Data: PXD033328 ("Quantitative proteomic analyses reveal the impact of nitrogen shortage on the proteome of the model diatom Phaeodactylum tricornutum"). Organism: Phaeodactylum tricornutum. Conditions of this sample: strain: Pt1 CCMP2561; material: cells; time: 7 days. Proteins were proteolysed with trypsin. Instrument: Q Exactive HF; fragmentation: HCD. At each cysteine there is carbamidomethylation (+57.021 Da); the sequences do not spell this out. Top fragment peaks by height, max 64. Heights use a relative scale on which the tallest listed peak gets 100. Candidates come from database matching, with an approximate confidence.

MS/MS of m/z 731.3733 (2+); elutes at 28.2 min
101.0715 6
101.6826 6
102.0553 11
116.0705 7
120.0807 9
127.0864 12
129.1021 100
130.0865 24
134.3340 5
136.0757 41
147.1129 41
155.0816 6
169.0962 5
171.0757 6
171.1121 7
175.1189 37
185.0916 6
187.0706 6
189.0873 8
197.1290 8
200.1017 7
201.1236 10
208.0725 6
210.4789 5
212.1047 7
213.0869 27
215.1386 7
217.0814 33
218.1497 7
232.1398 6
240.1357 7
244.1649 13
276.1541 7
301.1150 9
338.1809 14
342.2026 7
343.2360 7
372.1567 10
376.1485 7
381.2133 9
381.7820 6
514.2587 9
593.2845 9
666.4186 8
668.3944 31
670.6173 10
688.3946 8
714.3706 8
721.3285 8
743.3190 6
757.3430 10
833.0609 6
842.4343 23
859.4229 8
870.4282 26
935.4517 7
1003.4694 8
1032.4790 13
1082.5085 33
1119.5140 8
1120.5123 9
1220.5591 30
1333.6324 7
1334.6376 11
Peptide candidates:
1. KLTSPDVLSCEGR | good
PTMs: only the fixed ones
Explained intensity: 17%
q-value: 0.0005
Source protein: Prolyl endopeptidase (PHATRDRAFT_24161, B7GEE0)
Residues: 657-669
Organism: Phaeodactylum tricornutum
Observed mass: 1460.732 Da
Peak annotations: 102.0553 is imm. E | 175.1189 is y(1) | 232.1398 is y(2) | 343.2360 is b(3) | 721.3285 is y(6) | 1032.4790 is y(9) | 1119.5140 is y(10) | 1120.5123 is y(10) iso1 | 1220.5591 is y(11) | 1333.6324 is y(12) | 1334.6376 is y(12) iso1